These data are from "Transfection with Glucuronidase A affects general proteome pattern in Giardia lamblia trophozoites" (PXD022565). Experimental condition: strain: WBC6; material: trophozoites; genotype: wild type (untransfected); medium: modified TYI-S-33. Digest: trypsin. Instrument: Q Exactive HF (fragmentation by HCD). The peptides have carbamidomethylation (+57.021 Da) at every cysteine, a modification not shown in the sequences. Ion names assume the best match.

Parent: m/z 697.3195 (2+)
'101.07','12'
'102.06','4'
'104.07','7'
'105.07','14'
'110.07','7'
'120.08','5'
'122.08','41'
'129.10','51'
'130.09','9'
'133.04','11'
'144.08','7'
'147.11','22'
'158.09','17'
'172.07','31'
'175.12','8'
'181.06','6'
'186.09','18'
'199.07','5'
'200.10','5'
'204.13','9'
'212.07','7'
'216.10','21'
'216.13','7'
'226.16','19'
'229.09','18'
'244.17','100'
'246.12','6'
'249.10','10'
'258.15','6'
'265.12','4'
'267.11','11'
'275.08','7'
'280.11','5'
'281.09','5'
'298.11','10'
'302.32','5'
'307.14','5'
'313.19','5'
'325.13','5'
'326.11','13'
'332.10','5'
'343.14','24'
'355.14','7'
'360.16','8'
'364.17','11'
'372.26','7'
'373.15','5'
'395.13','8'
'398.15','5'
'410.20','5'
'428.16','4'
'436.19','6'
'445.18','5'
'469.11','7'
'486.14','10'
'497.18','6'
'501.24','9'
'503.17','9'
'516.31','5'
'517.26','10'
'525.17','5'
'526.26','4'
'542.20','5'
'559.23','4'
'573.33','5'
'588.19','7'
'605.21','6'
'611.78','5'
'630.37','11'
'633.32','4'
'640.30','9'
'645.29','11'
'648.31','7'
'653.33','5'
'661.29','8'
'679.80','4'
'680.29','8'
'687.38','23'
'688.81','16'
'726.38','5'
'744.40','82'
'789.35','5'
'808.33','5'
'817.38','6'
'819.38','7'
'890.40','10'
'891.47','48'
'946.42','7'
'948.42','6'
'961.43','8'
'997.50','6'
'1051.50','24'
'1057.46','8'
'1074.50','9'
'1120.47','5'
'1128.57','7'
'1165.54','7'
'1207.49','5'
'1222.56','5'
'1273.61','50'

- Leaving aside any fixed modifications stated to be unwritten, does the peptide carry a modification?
  The answer is no.

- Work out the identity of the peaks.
  147.11  y1
244.17  y2
372.26  y3
516.31  y5
573.33  y6
687.38  y8
744.40  y9
891.47  y10
1051.50  y11
526.26  y11 2+
1165.54  y12
1222.56  y13
611.78  y13 2+
640.30  y14 2+
172.07  b2
229.09  b3
343.14  b4
503.17  b5
129.10  y1-H2O
130.09  y1-NH3
226.16  y2-H2O
726.38  y9-H2O
212.07  b3-NH3
325.13  b4-H2O
326.11  b4-NH3
486.14  b5-NH3
144.08  a2
688.81  precursor-NH3 2+
216.13  internal SK
275.08  internal NC
313.19  internal SKP
332.10  internal GNC
120.08  imm. F
133.04  imm. C(cam)

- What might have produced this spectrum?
  1. NGGNCFGGGGGSKPK - 99%

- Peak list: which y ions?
  y1, y2, y3, y5, y6, y8, y9, y10, y11, y12, y13 and y14.

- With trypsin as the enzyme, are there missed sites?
  Missed sites: 0.